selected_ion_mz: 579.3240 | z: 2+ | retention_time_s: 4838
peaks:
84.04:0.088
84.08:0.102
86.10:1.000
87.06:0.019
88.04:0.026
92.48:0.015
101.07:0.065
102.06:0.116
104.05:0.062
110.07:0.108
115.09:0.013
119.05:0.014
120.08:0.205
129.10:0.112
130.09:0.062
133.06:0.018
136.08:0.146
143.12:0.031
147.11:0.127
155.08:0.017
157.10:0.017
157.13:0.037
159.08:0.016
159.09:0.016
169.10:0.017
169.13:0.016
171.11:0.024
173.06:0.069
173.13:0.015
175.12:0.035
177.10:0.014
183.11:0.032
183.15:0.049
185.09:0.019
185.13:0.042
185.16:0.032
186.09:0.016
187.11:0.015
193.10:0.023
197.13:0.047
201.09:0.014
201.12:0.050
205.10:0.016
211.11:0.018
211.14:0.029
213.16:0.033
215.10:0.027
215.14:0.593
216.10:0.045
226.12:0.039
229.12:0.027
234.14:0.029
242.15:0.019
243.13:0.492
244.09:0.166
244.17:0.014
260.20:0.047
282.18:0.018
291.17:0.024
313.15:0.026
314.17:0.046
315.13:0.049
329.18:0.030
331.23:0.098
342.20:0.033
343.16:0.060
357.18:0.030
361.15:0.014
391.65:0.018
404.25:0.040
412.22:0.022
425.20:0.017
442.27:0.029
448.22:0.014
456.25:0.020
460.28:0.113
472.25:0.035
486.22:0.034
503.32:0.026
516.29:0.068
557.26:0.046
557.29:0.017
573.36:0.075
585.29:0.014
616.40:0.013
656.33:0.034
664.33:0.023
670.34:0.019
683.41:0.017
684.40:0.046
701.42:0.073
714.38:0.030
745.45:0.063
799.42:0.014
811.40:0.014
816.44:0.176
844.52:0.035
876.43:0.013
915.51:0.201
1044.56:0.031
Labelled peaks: 86.10 -> Imm-L/I, 215.14 -> a2, 243.13 -> b2, 915.51 -> y8, 816.44 -> y7, 147.11 -> y1, 102.06 -> Imm-E, 460.28 -> y4, 129.10 -> y1-18, 84.08 -> Imm-K-17, 331.23 -> y3, 84.04 -> Imm-E-18, 573.36 -> y5, 701.42 -> y6, 101.07 -> Imm-Q, 130.09 -> y1-17, 343.16 -> int(VDQ), 201.12 -> int(EV-28), 260.20 -> y2, 684.40 -> y6-17, 314.17 -> int(IEA), 185.13 -> int(AL), 157.13 -> int(AL-28), 486.22 -> int(DQIE), 342.20 -> b3, 1044.56 -> y9, 357.18 -> int(DQI), 442.27 -> y4-18, 229.12 -> int(EV), 215.10 -> int(VD), 88.04 -> Imm-D, 456.25 -> int(VDQI), 242.15 -> int(QI), 211.11 -> int(EV-18), 557.29 -> a5, 683.41 -> y6-18, 187.11 -> int(VD-28), 201.09 -> int(EA), 799.42 -> y7-17, 585.29 -> b5
Sequence: LEVDQIEALK, 0.99
Monoisotopic mass: 1156.6340 Da | Explained intensity: 66% | Bonds covered: 9 of 9 | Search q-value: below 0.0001 | Order not shown by the fragments: none
Looks chimeric with: DGAAVEIVGLSK, charge 2, m/z 579.82; its peaks: 173.06 -> b2, 234.14 -> y2, 244.09 -> b3, 315.13 -> b4, 404.25 -> y4, 503.32 -> y5, 616.40 -> y6, 656.33 -> b7, 745.45 -> y7, 844.52 -> y8

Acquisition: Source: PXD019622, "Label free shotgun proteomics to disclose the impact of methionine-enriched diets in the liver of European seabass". Species sampled: Dicentrarchus labrax. Proteolysis: trypsin. Acquisition was done on Q Exactive.